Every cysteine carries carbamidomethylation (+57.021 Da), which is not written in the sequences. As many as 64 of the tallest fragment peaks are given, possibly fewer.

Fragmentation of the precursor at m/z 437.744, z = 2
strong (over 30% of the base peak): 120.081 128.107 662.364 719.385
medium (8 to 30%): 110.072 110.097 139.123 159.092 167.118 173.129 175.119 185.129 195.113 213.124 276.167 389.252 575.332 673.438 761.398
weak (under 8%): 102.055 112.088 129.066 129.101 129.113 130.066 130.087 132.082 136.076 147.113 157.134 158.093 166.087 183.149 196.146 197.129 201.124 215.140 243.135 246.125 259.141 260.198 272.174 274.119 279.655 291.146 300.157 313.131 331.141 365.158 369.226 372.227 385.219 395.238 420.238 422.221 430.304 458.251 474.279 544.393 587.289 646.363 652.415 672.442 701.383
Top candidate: LDFPNIR (prob. 0.85)
Formula: C40H63N11O11
Intensity explained: 15%
Bond coverage: 4 of 6
Identified fragments: 112.088 immonium R-NH3, 120.081 immonium F, 129.113 immonium R, 158.093 y1-NH3, 175.119 y1, 201.124 a2, 385.219 y3-NH3, 587.289 b5, 646.363 y5, 761.398 y6

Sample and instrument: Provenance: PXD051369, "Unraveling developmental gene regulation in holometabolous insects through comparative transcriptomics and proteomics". The analysed material came from Bombyx mori. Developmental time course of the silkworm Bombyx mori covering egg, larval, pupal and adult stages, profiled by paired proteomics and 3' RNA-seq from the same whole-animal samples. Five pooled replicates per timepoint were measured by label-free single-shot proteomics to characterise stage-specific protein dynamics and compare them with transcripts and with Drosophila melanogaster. The sample: material: whole animal; time: pupa, day 3 post-pupation; stage: pupa. Protein digestion was performed with trypsin. Fragmentation: HCD; instrument: Orbitrap Exploris 480.